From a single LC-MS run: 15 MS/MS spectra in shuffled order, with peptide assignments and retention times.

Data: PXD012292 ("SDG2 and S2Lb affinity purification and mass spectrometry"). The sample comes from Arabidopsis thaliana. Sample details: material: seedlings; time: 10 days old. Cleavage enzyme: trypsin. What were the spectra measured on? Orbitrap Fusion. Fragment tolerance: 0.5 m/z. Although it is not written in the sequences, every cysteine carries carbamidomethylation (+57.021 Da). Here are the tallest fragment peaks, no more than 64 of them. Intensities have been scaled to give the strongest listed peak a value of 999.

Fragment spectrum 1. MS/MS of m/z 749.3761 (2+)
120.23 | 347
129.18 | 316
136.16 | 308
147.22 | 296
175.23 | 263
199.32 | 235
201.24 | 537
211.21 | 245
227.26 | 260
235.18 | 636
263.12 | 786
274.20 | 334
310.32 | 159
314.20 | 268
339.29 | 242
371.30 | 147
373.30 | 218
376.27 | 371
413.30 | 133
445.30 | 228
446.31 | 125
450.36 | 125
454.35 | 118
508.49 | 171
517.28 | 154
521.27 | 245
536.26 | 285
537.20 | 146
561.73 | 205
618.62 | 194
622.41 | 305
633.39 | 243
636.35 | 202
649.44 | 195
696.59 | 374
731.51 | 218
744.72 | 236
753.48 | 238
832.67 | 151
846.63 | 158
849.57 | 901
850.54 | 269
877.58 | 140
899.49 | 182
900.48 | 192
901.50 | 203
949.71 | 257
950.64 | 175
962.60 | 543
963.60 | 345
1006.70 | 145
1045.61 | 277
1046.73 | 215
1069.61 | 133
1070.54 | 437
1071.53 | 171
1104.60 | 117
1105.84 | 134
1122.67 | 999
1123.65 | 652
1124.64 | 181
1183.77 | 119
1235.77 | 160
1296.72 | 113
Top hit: DFICLVQTCLTK
Confidence in the match: very high, 99%
Annotated peaks:
- 120.23: immonium F
- 129.18: y1-H2O
- 147.22: y1
- 235.18: a2
- 263.12: b2
- 376.27: b3
- 521.27: y4
- 536.26: b4
- 618.62: y10 2+
- 622.41: y5
- 649.44: b5
- 849.57: y7
- 850.54: y7 iso1
- 962.60: y8
- 963.60: y8 iso1
- 1104.60: y9-H2O
- 1122.67: y9
- 1123.65: y9 iso1
- 1235.77: y10
RT: 86.2 min

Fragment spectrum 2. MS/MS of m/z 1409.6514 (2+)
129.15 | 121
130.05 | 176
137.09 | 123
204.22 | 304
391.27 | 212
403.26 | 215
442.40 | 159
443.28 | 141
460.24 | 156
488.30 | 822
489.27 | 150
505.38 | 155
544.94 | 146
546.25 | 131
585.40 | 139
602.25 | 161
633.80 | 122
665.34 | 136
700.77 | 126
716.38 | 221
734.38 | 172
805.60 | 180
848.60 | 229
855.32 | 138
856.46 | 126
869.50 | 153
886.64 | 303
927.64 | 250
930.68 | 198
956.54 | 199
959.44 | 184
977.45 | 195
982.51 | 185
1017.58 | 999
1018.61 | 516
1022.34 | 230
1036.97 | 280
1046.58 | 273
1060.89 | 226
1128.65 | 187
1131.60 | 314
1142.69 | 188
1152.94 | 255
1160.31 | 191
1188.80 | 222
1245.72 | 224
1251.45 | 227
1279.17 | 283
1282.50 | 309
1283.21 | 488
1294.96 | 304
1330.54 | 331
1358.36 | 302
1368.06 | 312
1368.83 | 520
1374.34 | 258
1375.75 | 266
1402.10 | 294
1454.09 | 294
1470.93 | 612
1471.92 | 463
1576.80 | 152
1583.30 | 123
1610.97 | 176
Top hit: ALEEQYGGEEELPQNNPGFNNPPFK
Confidence in the match: very high, 99%
Annotated peaks:
- 129.15: y1-H2O
- 130.05: y1-NH3
- 391.27: y3
- 488.30: y4
- 489.27: y4 iso1
- 585.40: y5-NH3
- 602.25: y5
- 716.38: y6 or b6-H2O
- 734.38: b6
- 848.60: b8
- 959.44: b9-H2O
- 977.45: b9
- 1017.58: y9
- 1018.61: y9 iso1
- 1131.60: y10
- 1188.80: y21 2+
- 1245.72: y11
- 1330.54: b12-H2O
- 1374.34: y24 2+
- 1470.93: y13
- 1471.92: y13 iso1
RT: 68.8 min

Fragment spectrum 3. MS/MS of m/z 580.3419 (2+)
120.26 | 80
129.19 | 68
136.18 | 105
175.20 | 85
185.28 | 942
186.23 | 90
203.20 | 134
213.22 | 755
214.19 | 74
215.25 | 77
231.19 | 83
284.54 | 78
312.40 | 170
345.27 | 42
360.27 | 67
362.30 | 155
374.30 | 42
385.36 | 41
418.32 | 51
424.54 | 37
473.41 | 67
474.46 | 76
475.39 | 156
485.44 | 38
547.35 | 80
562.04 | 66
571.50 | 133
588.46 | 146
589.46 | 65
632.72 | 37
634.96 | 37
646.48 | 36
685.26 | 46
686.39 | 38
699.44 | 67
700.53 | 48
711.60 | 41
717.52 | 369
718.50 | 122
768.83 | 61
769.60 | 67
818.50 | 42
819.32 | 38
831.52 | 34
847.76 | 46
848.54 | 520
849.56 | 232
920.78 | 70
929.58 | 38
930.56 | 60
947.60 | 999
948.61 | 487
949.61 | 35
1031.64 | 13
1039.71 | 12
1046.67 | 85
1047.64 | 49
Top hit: LVVMELLNTK
Confidence in the match: very high, 99%
Annotated peaks:
- 129.19: y1-H2O
- 185.28: a2
- 213.22: b2
- 231.19: y2-NH3
- 312.40: b3
- 345.27: y3-NH3
- 362.30: y3
- 474.46: y8 2+
- 475.39: y4
- 571.50: prec-H2O 2+
- 588.46: y5
- 589.46: y5 iso1
- 699.44: y6-H2O
- 717.52: y6
- 718.50: y6 iso1
- 831.52: y7-NH3
- 848.54: y7
- 849.56: y7 iso1
- 929.58: y8-H2O
- 930.56: y8-NH3
- 947.60: y8
- 948.61: y8 iso1
- 1046.67: y9
- 1047.64: y9 iso1
RT: 71.2 min

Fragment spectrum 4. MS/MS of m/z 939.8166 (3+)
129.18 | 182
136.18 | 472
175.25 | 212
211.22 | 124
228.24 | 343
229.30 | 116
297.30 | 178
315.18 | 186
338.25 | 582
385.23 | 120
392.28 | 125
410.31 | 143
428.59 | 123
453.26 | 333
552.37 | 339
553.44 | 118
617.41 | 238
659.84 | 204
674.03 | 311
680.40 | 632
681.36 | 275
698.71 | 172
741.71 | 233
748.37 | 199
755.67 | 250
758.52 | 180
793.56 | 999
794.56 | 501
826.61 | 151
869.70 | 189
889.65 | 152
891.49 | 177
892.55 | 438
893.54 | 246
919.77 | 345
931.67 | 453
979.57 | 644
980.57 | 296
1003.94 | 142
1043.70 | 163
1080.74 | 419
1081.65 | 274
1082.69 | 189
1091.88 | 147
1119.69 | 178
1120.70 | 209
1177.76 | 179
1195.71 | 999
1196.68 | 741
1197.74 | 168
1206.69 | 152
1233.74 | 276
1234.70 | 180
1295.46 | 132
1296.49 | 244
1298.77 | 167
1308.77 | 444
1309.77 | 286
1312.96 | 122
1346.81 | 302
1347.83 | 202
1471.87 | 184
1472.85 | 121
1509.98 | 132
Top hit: INSISDKPTYGGLYLDTSVLQVDYR
Confidence in the match: very high, 99%
Annotated peaks:
- 136.18: immonium Y
- 175.25: y1
- 211.22: b2-NH3
- 228.24: b2
- 297.30: b3-H2O
- 315.18: b3
- 338.25: y2
- 410.31: b4-H2O
- 428.59: b8 2+
- 453.26: y3
- 552.37: y4
- 553.44: y4 iso1
- 617.41: b12 2+
- 674.03: b13 2+
- 680.40: y5
- 681.36: y5 iso1
- 755.67: b14 2+
- 758.52: b7
- 793.56: y6
- 794.56: y6 iso1
- 869.70: b16 2+
- 892.55: y7
- 893.54: y7 iso1
- 919.77: b17 2+
- 931.67: y16 2+
- 979.57: y8
- 980.57: y8 iso1
- 1080.74: y9
- 1081.65: y9 iso1
- 1119.69: b10
- 1177.76: y10-H2O
- 1195.71: y10
- 1196.68: y10 iso1
- 1233.74: b12
- 1234.70: b12 iso1
- 1308.77: y11
- 1309.77: y11 iso1
- 1346.81: b13
- 1347.83: b13 iso1
- 1471.87: y12
- 1472.85: y12 iso1
- 1509.98: b14
RT: 80.8 min

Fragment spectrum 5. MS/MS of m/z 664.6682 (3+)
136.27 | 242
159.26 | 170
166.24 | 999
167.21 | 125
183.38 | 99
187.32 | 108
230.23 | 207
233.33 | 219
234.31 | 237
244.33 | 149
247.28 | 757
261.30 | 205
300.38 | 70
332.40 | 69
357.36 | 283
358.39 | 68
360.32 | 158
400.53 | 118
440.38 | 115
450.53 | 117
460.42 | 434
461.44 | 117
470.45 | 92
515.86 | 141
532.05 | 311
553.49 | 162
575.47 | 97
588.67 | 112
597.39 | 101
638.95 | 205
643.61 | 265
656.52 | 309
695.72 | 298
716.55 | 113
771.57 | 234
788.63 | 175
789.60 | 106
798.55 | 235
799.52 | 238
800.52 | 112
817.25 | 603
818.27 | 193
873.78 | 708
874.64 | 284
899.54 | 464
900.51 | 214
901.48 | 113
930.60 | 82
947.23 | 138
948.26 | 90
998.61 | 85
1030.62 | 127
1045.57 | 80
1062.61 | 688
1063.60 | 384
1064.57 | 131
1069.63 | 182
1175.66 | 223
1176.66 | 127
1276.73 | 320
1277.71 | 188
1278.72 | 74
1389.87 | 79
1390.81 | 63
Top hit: VM[+15.9949]LGWLTIYTSNHPESK
Confidence in the match: very high, 99%
Annotated peaks:
- 136.27: immonium Y
- 159.26: immonium W
- 234.31: y2
- 247.28: b2
- 332.40: a3
- 360.32: b3
- 450.53: y8 2+
- 460.42: y4
- 461.44: y4 iso1
- 532.05: y9 2+
- 575.47: a5
- 588.67: y10 2+
- 597.39: y5
- 638.95: y11 2+
- 695.72: y12 2+
- 716.55: b6
- 788.63: y13 2+
- 798.55: y7
- 799.52: b7-H2O
- 800.52: b7-H2O iso1
- 817.25: y14 2+
- 873.78: y15 2+
- 899.54: y8
- 900.51: y8 iso1
- 930.60: b8
- 947.23: y16 2+
- 1045.57: y9-NH3
- 1062.61: y9
- 1063.60: y9 iso1
- 1175.66: y10
- 1176.66: y10 iso1
- 1276.73: y11
- 1277.71: y11 iso1
- 1389.87: y12
- 1390.81: y12 iso1
RT: 67.9 min

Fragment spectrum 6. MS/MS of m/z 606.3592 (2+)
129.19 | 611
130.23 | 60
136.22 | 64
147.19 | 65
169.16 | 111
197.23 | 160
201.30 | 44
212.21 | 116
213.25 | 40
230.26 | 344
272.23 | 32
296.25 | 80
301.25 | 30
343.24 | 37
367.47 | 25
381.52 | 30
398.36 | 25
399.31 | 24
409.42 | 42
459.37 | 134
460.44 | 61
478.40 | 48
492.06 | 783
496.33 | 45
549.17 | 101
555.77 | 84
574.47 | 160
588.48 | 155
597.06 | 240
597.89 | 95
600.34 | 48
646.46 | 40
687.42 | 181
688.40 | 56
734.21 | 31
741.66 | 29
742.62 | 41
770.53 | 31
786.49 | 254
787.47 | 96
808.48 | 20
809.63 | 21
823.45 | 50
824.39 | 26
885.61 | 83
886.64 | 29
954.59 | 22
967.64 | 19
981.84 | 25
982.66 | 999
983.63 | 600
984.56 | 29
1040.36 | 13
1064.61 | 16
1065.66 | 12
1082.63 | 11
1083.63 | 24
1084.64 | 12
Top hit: TKPVVLDGVQR
Confidence in the match: very high, 99%
Annotated peaks:
- 212.21: b2-H2O
- 230.26: b2
- 398.36: a4
- 409.42: b4-NH3
- 459.37: y4
- 492.06: y9 2+
- 555.77: y10 2+
- 574.47: y5
- 687.42: y6
- 688.40: y6 iso1
- 786.49: y7
- 787.47: y7 iso1
- 885.61: y8
- 886.64: y8 iso1
- 982.66: y9
- 983.63: y9 iso1
RT: 23.8 min

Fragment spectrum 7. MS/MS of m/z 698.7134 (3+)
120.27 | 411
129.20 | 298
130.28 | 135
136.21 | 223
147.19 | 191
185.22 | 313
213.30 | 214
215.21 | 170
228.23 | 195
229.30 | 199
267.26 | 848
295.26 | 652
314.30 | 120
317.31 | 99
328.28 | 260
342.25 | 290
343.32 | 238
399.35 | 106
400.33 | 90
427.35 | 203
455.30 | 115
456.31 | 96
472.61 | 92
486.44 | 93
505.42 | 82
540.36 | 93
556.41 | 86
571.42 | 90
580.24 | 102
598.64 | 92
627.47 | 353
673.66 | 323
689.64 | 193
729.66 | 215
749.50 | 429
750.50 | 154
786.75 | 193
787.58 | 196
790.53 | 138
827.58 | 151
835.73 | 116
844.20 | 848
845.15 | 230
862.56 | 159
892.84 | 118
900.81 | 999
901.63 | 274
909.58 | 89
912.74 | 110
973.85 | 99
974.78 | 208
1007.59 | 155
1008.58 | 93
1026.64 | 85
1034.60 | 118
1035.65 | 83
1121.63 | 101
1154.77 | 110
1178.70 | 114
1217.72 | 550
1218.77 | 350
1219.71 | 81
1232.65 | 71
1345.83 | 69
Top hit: FFINNIKPLGCYPNVVAK
Confidence in the match: very high, 99%
Annotated peaks:
- 120.27: immonium F
- 129.20: y1-H2O
- 136.21: immonium Y
- 147.19: y1
- 267.26: a2
- 295.26: b2
- 314.30: y6 2+
- 317.31: y3
- 399.35: y4-NH3
- 505.42: b4-NH3
- 627.47: y6
- 673.66: y12 2+
- 749.50: b6
- 750.50: b6 iso1
- 790.53: y7
- 844.20: y15 2+
- 900.81: y16 2+
- 974.78: b17 2+ or b8
- 1007.59: y9
- 1008.58: y9 iso1
- 1217.72: y11
- 1218.77: y11 iso1
- 1345.83: y12
RT: 70.3 min

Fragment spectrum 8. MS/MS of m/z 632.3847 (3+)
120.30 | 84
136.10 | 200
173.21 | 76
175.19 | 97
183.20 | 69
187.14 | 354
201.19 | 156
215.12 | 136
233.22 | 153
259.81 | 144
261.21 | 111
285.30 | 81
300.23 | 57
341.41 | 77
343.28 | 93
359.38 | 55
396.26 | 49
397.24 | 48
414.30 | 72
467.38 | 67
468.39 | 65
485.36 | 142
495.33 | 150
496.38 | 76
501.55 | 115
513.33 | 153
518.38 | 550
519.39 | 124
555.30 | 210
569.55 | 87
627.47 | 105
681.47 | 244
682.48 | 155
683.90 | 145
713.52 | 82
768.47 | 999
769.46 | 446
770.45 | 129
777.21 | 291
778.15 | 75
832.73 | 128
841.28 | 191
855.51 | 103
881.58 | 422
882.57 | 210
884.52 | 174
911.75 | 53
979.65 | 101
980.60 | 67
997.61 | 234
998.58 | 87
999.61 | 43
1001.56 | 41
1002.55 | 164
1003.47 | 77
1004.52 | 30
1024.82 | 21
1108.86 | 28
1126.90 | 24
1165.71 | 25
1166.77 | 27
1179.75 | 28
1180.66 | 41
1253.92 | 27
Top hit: DVQWLQTITKLPILVK
Confidence in the match: very high, 99%
Annotated peaks:
- 187.14: a2
- 215.12: b2
- 285.30: y5 2+
- 341.41: y3-H2O
- 343.28: b3
- 359.38: y3
- 513.33: y9 2+
- 518.38: y13 3+
- 569.55: y5
- 627.47: y11 2+
- 683.90: y12 2+
- 777.21: y13 2+
- 841.28: y14 2+
- 881.58: y15-H2O 2+
- 911.75: y8
- 1024.82: y9
- 1253.92: y11
RT: 102.0 min

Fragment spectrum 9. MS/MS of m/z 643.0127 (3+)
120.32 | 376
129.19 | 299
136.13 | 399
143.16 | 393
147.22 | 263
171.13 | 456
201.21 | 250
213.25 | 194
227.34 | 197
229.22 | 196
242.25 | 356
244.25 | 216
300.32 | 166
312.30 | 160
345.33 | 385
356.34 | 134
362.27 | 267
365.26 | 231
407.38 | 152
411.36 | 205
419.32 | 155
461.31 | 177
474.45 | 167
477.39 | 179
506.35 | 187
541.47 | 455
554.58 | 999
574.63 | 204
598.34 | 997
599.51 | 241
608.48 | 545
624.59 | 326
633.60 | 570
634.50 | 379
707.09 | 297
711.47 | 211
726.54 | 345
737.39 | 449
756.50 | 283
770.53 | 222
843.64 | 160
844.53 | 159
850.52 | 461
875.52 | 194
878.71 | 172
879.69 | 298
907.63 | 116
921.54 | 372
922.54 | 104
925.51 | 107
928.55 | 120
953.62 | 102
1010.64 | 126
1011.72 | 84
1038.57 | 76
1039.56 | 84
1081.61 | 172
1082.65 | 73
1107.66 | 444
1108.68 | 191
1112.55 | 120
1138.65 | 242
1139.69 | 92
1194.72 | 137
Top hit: AVAFSSVASPGPVFQHGLR
Confidence in the match: very high, 99%
Annotated peaks:
- 120.32: immonium F
- 143.16: a2
- 171.13: b2
- 242.25: b3
- 345.33: y3
- 477.39: y8 2+
- 554.58: y10 2+
- 633.60: y12 2+
- 726.54: y14 2+
- 843.64: y16 2+
- 928.55: y18 2+
- 953.62: y8
- 1010.64: y9
- 1011.72: y9 iso1
- 1107.66: y10
- 1108.68: y10 iso1
- 1194.72: y11
RT: 57.9 min

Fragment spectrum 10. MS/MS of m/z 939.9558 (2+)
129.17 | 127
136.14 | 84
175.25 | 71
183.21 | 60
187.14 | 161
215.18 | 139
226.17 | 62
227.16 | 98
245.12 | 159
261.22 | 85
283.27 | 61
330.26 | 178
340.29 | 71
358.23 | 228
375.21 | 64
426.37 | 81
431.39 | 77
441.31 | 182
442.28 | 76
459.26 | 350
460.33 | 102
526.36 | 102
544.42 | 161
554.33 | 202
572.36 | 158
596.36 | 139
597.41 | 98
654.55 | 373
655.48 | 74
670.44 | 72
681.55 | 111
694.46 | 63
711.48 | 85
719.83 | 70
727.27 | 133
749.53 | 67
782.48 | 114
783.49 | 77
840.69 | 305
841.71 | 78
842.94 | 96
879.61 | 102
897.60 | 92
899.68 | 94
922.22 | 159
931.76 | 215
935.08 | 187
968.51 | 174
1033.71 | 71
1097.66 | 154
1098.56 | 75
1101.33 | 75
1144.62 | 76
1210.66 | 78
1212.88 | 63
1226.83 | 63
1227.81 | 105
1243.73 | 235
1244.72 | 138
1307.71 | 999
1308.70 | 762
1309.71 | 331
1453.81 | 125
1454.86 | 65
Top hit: TLDELPLEADSVSAGM[+15.9949]SK
Confidence in the match: very high, 99%
Annotated peaks:
- 129.17: y1-H2O
- 187.14: a2
- 215.18: b2
- 330.26: b3
- 431.39: a4
- 441.31: b4-H2O
- 459.26: b4
- 460.33: b4 iso1
- 544.42: a5
- 554.33: b5-H2O
- 572.36: b5
- 596.36: y6
- 654.55: y13 2+
- 782.48: y8 or b7
- 897.60: y9
- 968.51: y10
- 1097.66: b10 or y11
- 1210.66: y12
- 1307.71: y13
- 1308.70: y13 iso1
RT: 63.7 min

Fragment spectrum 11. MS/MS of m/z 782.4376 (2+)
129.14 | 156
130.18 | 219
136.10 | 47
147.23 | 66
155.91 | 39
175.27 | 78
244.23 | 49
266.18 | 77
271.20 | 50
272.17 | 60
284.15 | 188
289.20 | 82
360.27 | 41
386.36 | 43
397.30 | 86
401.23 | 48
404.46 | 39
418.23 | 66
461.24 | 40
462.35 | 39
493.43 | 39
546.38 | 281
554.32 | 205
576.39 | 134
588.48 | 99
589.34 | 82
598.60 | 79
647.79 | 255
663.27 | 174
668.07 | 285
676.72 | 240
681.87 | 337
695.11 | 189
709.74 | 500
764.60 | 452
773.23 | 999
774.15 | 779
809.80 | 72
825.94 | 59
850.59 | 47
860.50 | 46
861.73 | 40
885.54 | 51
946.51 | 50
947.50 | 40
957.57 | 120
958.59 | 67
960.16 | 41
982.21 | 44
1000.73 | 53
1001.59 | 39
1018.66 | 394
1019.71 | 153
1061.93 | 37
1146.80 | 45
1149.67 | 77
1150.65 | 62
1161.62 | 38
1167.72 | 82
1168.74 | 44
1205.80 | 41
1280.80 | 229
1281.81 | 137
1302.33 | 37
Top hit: KECKPNSLPILHK
Confidence in the match: high, 90%
Could also be: KCEKPNSLPILHK (very low, 5%)
The peaks leave doubt about the order of one residue pair.
Annotated peaks under the best match:
- 129.14: y1-H2O
- 130.18: y1-NH3
- 147.23: y1
- 266.18: y2-H2O
- 284.15: y2
- 397.30: y3
- 401.23: b3-NH3
- 404.46: y7 2+
- 418.23: b3
- 493.43: y4-NH3
- 546.38: b4
- 709.74: b12 2+ or y12-H2O 2+
- 773.23: prec-H2O 2+
- 957.57: b8
- 958.59: b8 iso1
- 1000.73: y9-H2O
- 1018.66: y9
- 1019.71: y9 iso1
- 1146.80: y10
- 1149.67: b10-H2O
- 1167.72: b10
- 1168.74: b10 iso1
- 1280.80: b11
- 1281.81: b11 iso1
RT: 19.9 min

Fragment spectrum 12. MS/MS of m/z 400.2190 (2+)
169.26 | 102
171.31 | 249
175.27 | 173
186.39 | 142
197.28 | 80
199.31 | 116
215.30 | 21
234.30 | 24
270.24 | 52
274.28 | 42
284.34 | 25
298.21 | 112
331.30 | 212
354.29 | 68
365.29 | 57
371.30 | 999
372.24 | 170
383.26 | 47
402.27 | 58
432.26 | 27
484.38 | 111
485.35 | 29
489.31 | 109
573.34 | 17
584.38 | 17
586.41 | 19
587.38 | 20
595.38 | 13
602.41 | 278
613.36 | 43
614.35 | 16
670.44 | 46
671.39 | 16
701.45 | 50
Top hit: EGEIPVR
Confidence in the match: very high, 99%
Annotated peaks:
- 169.26: b2-H2O
- 175.27: y1
- 274.28: y2
- 298.21: b3-H2O or y5-H2O 2+
- 354.29: y3-NH3
- 371.30: y3
- 372.24: y3 iso1
- 484.38: y4
- 485.35: y4 iso1
- 595.38: y5-H2O
- 613.36: y5
- 614.35: y5 iso1
- 670.44: y6
- 671.39: y6 iso1
RT: 22.3 min

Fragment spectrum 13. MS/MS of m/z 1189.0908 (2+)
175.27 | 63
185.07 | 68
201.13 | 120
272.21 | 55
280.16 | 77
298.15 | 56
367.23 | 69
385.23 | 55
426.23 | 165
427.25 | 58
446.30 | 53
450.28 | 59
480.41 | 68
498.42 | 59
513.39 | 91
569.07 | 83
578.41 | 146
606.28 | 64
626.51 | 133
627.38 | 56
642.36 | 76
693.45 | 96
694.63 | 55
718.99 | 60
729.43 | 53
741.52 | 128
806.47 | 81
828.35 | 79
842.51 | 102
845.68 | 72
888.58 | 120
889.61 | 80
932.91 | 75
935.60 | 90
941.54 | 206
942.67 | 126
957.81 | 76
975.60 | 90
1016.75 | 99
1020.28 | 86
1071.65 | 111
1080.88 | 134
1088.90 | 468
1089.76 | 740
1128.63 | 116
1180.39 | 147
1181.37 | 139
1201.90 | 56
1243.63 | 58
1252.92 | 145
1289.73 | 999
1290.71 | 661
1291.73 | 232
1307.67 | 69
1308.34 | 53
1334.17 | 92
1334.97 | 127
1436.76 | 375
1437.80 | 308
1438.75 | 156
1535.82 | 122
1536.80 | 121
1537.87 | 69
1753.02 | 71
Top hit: ISPSLQSEVFPQEELDQFQR
Confidence in the match: very high, 99%
Annotated peaks:
- 175.27: y1
- 201.13: b2
- 280.16: b3-H2O
- 298.15: b3
- 367.23: b4-H2O
- 385.23: b4
- 450.28: y3
- 480.41: b5-H2O
- 498.42: b5
- 578.41: y4
- 626.51: b6
- 627.38: b6 iso1
- 693.45: y5
- 694.63: y5 iso1
- 718.99: y11 2+
- 806.47: y6
- 842.51: b8
- 935.60: y7
- 941.54: b9
- 942.67: b9 iso1
- 1071.65: b10-NH3
- 1088.90: y18 2+ or b10
- 1180.39: prec-H2O 2+
- 1289.73: y10
- 1290.71: y10 iso1
- 1436.76: y11
- 1437.80: y11 iso1
- 1535.82: y12
- 1536.80: y12 iso1
RT: 81.4 min

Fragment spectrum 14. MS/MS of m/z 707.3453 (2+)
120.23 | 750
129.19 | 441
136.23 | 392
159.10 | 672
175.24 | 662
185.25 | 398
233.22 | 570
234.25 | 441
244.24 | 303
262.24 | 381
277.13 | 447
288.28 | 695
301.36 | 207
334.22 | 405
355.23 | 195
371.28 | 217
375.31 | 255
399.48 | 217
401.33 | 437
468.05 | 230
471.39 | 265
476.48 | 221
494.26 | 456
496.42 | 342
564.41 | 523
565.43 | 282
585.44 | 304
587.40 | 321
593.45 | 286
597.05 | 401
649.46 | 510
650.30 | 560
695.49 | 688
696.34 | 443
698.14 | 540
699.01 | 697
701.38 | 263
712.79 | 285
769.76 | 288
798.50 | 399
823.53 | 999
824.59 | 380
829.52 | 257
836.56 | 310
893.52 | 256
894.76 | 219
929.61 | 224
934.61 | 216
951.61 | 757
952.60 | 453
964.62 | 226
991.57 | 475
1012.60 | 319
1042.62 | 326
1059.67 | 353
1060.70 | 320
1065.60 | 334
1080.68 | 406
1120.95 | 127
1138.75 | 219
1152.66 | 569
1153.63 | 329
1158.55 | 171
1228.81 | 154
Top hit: ADFEQQMYILR
Confidence in the match: very high, 99%
Annotated peaks:
- 120.23: immonium F
- 136.23: immonium Y
- 159.10: a2
- 175.24: y1
- 288.28: y2
- 334.22: b3
- 401.33: y3
- 476.48: y7 2+
- 564.41: y4
- 695.49: y5
- 698.14: prec-H2O 2+
- 701.38: b6-H2O
- 823.53: y6
- 824.59: y6 iso1
- 934.61: y7-NH3
- 951.61: y7
- 952.60: y7 iso1
- 1080.68: y8
RT: 66.7 min

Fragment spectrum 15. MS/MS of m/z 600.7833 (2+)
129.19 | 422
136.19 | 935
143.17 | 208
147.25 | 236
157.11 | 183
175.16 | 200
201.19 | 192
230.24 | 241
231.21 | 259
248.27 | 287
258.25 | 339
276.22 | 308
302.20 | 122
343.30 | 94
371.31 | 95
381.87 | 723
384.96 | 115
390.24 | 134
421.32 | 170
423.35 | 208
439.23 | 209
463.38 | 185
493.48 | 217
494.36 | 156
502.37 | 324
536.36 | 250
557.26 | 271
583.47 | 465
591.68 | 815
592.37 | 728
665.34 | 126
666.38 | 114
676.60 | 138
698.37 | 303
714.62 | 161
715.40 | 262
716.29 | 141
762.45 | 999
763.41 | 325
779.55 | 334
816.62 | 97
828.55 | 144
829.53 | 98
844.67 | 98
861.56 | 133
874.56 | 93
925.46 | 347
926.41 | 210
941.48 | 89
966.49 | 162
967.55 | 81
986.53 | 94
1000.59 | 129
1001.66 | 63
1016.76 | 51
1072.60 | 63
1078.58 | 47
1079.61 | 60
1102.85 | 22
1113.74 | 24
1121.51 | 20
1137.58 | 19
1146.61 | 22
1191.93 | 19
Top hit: QFYPEIM[+15.9949]EK
Confidence in the match: very high, 99%
Annotated peaks:
- 129.19: y1-H2O
- 136.19: immonium Y
- 147.25: y1
- 248.27: a2
- 258.25: b2-H2O or y2-H2O
- 276.22: y2 or b2
- 381.87: y6 2+
- 421.32: b3-H2O
- 423.35: y3
- 439.23: b3
- 463.38: y7 2+
- 536.36: y4 or b4
- 591.68: prec-H2O 2+
- 665.34: y5 or b5
- 762.45: y6
- 763.41: y6 iso1
- 925.46: y7 or b7
- 1072.60: y8
RT: 39.5 min